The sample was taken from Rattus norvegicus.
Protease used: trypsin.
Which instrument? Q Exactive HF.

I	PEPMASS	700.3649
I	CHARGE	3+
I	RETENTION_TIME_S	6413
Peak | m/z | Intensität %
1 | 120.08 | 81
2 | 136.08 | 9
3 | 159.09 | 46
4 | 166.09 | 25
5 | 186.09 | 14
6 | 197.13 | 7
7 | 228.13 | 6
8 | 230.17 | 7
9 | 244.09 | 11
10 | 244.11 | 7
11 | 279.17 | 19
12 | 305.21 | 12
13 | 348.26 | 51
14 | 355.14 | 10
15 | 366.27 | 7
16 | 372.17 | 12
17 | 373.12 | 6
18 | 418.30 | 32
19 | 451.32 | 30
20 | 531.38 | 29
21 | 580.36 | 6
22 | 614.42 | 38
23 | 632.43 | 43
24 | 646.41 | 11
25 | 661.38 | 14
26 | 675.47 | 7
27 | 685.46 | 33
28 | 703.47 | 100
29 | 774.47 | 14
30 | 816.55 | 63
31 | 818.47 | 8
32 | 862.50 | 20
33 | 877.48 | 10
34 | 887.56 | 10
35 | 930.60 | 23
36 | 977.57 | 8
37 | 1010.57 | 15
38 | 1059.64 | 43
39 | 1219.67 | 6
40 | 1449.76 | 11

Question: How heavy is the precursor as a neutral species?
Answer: The neutral mass is 2098.073 Da, from (m/z − 1.00728) × 3.

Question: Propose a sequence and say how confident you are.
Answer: (+304.21)-LLTALNEC(+57.02)TEWGQIF (confident, 99%)

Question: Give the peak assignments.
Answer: 166.09 y1, 279.17 y2, 418.30 b1, 531.38 b2, 632.43 b3, 703.47 b4, 816.55 b5, 930.60 b6, 1059.64 b7, 1219.67 b8, 1449.76 b10, 614.42 b3-H2O, 685.46 b4-H2O, 675.47 a4, 186.09 GQ internal, 228.13 LN internal, 244.09 NE internal, 244.11 WG internal, 372.17 WGQ internal, 120.08 imm F, 159.09 imm W, 305.21 cleaved tag

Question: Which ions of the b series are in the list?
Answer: b1, b2, b3, b4, b5, b6, b7, b8 and b10.

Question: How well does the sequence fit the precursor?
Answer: m/z (calc) = 700.3649; error = 0.0 ppm.

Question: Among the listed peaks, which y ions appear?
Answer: y1 and y2.